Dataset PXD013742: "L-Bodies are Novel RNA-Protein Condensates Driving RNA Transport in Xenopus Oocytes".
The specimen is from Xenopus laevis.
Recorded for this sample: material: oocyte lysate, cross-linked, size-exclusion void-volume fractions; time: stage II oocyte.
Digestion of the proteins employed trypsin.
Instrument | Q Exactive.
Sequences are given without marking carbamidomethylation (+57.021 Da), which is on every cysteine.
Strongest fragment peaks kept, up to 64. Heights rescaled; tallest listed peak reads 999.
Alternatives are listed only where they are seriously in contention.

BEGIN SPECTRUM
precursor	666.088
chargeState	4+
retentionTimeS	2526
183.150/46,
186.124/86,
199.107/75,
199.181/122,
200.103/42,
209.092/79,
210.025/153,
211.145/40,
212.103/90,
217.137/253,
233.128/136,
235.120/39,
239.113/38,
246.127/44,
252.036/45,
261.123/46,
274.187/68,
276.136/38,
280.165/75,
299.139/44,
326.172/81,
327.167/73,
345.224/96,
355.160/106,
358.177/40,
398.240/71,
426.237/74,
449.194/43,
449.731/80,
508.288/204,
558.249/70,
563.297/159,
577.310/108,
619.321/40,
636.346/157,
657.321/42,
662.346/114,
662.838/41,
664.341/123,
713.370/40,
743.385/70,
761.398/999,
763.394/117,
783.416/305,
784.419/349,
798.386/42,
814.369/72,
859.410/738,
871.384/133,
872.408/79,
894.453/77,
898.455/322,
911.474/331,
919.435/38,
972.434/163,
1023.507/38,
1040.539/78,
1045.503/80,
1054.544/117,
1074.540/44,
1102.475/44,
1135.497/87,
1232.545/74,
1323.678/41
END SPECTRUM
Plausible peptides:
1. LMQGRPLDYYTPTAGVHPSGLMTR (prob. 0.90)
Molecular formula: C117H185N33O34S2
Calculated mass: 2660.3203 Da
Explained intensity: 40%
Cleavages seen: 9 of 23
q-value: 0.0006
Observed mass: 2660.323 Da
Residues the ladder does not order: L1-D8, Y10-T11, P12-T13, G15-V16, G20-R24
What each peak is: 217.137 a2+, 326.172 int. PLD, 327.167 int. PTAG, 426.237 int. PTAGV, 449.731 y8++, 563.297 y11++, 577.310 y5+, 662.346 y13++, 664.341 y6+, 743.385 y7-H2O+, 761.398 y7+, 894.453 b8-NH3+, 898.455 y8+, 911.474 b8+, 1054.544 y10+, 1074.540 b9+, 1323.678 y13+